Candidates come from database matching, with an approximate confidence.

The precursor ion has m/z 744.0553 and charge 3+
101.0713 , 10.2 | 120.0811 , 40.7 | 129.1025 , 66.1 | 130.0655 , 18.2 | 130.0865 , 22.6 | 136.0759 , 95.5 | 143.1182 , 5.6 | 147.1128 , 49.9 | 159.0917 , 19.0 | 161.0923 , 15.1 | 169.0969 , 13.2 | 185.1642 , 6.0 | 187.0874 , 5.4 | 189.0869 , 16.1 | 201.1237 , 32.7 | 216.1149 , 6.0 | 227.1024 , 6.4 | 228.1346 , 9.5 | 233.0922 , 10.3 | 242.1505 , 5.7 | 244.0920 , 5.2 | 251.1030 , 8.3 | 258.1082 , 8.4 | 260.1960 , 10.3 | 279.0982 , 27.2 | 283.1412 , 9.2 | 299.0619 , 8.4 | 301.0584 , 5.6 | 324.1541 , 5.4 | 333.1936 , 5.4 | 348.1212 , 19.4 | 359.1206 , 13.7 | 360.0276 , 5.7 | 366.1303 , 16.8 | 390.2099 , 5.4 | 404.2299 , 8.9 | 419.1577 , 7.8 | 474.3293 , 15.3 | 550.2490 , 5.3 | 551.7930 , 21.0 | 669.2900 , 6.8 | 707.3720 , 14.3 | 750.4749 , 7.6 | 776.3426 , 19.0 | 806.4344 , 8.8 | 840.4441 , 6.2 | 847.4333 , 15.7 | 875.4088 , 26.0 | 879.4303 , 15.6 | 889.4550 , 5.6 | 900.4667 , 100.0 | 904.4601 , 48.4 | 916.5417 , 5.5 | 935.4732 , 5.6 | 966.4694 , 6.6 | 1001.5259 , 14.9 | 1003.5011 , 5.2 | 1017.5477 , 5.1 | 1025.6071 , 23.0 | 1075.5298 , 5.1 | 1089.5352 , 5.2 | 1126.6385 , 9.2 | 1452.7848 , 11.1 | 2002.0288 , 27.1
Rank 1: DIPPEPEPEVKVPDAEDLLK
P(correct): 0.90
PTMs: none; Formula: C100H160N22O35; Theoretical neutral mass: 2229.1416 Da; Explained intensity: 39%; Protein match: Radial spoke protein RSP9 (Tb08.12O16.380, Q57YF0); Order not fixed by the main ion series: D1-I2, E5-E7, E9-V12, P13-L18
Fragment matches:
y8: 900.4667
y1-H2O: 129.1025
y1: 147.1128
y16^2+: 904.4601
a2: 201.1237
y18: 2002.0288
b8: 875.4088
y1-NH3: 130.0865
y18^2+: 1001.5259
y13: 1452.7848
y2: 260.1960
internal PPE: 324.1541
internal PPEPE: 550.2490

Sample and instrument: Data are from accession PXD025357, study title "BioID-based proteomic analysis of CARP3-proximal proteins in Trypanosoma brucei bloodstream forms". Organism(s): Trypanosoma brucei. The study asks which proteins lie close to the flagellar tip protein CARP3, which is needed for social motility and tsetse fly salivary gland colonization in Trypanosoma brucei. Conditions of this sample: material: cells; time: bloodstream form. Proteolysis was carried out with trypsin. MS/MS acquired on Q Exactive. Fragments with a clear isotope pattern were recalculated as singly charged ions.